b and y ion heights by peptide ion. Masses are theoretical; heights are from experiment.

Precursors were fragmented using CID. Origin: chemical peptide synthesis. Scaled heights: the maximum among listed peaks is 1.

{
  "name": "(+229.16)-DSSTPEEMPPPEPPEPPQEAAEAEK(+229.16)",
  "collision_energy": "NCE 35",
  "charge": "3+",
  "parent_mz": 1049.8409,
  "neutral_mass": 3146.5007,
  "msms": {"345.197": [0.02, "b1"],"376.276": [0.03, "y1"],"576.355": [0.01, "y3"],"601.317": [0.01, "y9^2+"],"620.309": [0.02, "b4"],"649.843": [0.09, "y10^2+"],"705.398": [0.01, "y4"],"717.362": [0.01, "b5"],"776.435": [0.01, "y5"],"811.417": [0.80, "y13^2+"],"846.404": [0.01, "b6"],"847.472": [0.02, "y6"],"924.465": [0.02, "y15^2+"],"972.991": [0.09, "y16^2+"],"975.447": [0.05, "b7"],"976.515": [0.04, "y7"],"1021.518": [1.00, "y17^2+"],"1087.038": [0.05, "y18^2+"],"1106.487": [0.48, "b8"],"1151.559": [0.02, "y19^2+"],"1203.540": [0.03, "b9"],"1264.607": [0.06, "y21^2+"],"1298.679": [0.06, "y10"],"1300.593": [0.01, "b10"],"1526.688": [0.22, "b12"],"1621.827": [0.05, "y13"],"1849.836": [0.02, "b15"]}
}

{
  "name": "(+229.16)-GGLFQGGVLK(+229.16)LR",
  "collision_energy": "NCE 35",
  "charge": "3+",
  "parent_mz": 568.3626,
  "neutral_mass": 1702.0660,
  "msms": {"175.119": [0.11, "y1"],"287.192": [0.03, "b1"],"288.203": [0.06, "y2"],"344.213": [0.09, "b2"],"379.776": [0.11, "y4^2+"],"429.310": [0.20, "y5^2+"],"457.297": [0.57, "b3"],"457.821": [0.17, "y6^2+"],"486.332": [0.11, "y7^2+"],"550.361": [0.14, "y8^2+"],"604.366": [0.37, "b4"],"623.895": [0.26, "y9^2+"],"645.461": [0.09, "y3"],"680.437": [0.09, "y10^2+"],"708.948": [1.00, "y11^2+"],"732.424": [0.17, "b5"],"758.545": [0.17, "y4"],"764.984": [0.94, "b11^2+"],"789.446": [0.11, "b6"],"846.467": [0.34, "b7"],"857.613": [0.03, "y5"],"914.635": [0.06, "y6"],"945.536": [0.17, "b8"],"971.656": [0.23, "y7"],"1058.620": [0.06, "b9"],"1099.715": [0.06, "y8"],"1246.783": [0.03, "y9"]}
}

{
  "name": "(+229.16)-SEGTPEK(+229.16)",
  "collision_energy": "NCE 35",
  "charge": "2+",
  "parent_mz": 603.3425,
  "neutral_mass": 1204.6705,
  "msms": {"317.202": [0.17, "b1"],"376.276": [1.00, "y1"],"445.245": [0.08, "y6^2+"],"446.245": [0.57, "b2"],"503.266": [0.36, "b3"],"505.318": [0.14, "y2"],"701.367": [0.03, "b5"],"703.419": [0.12, "y4"],"760.440": [0.63, "y5"],"830.409": [0.41, "b6"],"889.483": [0.21, "y6"]}
}

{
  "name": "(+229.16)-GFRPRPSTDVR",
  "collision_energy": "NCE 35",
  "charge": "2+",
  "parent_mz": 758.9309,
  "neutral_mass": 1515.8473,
  "msms": {"274.187": [1.00, "y2"],"389.214": [0.02, "y3"],"422.261": [0.02, "b5^2+"],"434.260": [0.01, "b2"],"490.262": [0.01, "y4"],"542.305": [0.04, "y9^2+"],"590.361": [0.16, "b3"],"622.341": [0.88, "b9^2+"],"671.875": [0.63, "b10^2+"],"674.347": [0.20, "y6"],"687.414": [0.01, "b4"],"843.515": [0.18, "b5"],"927.501": [0.11, "y8"],"1027.600": [0.01, "b7"],"1128.648": [0.02, "b8"],"1243.674": [0.93, "b9"],"1342.743": [0.06, "b10"]}
}

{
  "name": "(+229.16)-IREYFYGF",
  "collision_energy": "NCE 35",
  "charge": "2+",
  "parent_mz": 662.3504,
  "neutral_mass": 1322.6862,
  "msms": {"223.108": [0.05, "y2"],"343.254": [0.02, "b1"],"386.171": [0.03, "y3"],"396.234": [0.05, "b4^2+"],"469.768": [0.18, "b5^2+"],"499.355": [0.04, "b2"],"551.300": [0.41, "b6^2+"],"579.811": [1.00, "b7^2+"],"628.398": [0.05, "b3"],"791.461": [0.04, "b4"],"938.530": [0.14, "b5"],"981.446": [0.06, "y7"],"1101.593": [0.08, "b6"],"1158.615": [0.06, "b7"]}
}

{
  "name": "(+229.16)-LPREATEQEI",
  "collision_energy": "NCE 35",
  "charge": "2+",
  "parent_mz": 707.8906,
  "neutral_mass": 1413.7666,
  "msms": {"343.254": [0.18, "b1"],"389.203": [0.01, "y3"],"398.748": [0.02, "b5^2+"],"440.307": [0.04, "b2"],"449.271": [0.04, "b6^2+"],"488.241": [0.02, "y8^2+"],"513.793": [0.30, "b7^2+"],"518.246": [0.02, "y4"],"536.767": [0.03, "y9^2+"],"577.822": [0.41, "b8^2+"],"596.408": [0.04, "b3"],"619.293": [0.05, "y5"],"642.343": [1.00, "b9^2+"],"690.330": [0.31, "y6"],"725.451": [0.05, "b4"],"796.488": [0.04, "b5"],"897.536": [0.02, "b6"],"1026.578": [0.09, "b7"],"1072.527": [0.45, "y9"],"1154.637": [0.06, "b8"],"1283.679": [0.02, "b9"]}
}

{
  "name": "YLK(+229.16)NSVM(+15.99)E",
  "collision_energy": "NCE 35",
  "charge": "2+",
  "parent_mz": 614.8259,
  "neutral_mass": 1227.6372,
  "msms": {"277.155": [0.07, "b2"],"295.096": [0.55, "y2"],"394.164": [0.08, "y3"],"418.247": [0.01, "b5^2+"],"467.782": [0.07, "b6^2+"],"476.752": [0.13, "y6^2+"],"481.196": [0.03, "y4"],"533.294": [0.19, "y7^2+"],"541.299": [0.56, "b7^2+"],"595.239": [0.16, "y5"],"634.413": [0.25, "b3"],"748.456": [0.12, "b4"],"835.488": [0.13, "b5"],"934.556": [1.00, "b6"],"952.497": [0.12, "y6"],"1081.591": [0.01, "b7"]}
}